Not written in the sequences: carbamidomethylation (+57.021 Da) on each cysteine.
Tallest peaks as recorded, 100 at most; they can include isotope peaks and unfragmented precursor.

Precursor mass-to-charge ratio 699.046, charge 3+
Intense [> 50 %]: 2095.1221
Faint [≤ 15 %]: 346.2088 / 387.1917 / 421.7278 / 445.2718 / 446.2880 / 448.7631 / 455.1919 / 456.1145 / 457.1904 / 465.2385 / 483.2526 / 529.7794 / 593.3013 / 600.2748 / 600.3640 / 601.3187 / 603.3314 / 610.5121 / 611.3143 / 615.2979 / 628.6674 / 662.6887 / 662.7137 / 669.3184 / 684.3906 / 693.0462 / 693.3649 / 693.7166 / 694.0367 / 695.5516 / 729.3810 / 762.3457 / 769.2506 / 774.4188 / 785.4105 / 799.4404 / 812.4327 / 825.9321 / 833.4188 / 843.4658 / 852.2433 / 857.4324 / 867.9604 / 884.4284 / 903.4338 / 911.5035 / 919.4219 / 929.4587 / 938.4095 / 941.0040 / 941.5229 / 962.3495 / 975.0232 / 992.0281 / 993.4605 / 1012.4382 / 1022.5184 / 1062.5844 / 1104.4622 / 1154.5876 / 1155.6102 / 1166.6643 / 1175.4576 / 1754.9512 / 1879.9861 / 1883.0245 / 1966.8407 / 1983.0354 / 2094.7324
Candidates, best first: {"LTEKEQIVPKPEEEVAQK": "probable"}
Formula: C92H155N23O32 | Calculated monoisotopic mass: 2094.1208 Da | Intensity explained: 70% | Measured neutral mass: 2094.116 Da
Fragment annotation: 346.2088 (y3+), 421.7278 (b7++), 445.2718 (y4+), 465.2385 (y8++), 601.3187 (b5+), 693.0462 (prec-H2O+++), 693.3649 (prec-NH3+++), 729.3810 (b6+), 812.4327 (y14++), 825.9321 (b14++), 867.9604 (y15-NH3++), 929.4587 (y8+), 941.0040 (y16++), 941.5229 (b8+), 975.0232 (b17++), 1154.5876 (y10+), 1166.6643 (b10+), 2095.1221 (prec+)

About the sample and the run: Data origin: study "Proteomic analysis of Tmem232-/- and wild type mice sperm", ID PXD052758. Organism of origin: Mus musculus. Sample conditions: material: sperm from caudal epididymis; time: 8 weeks old; multiplexed genotypes: Tmem232 knockout and wild type. For digestion, trypsin was used. Spectrometer: timsTOF Pro. Where isotope peaks gave a fragment's charge, it was converted to its singly charged m/z.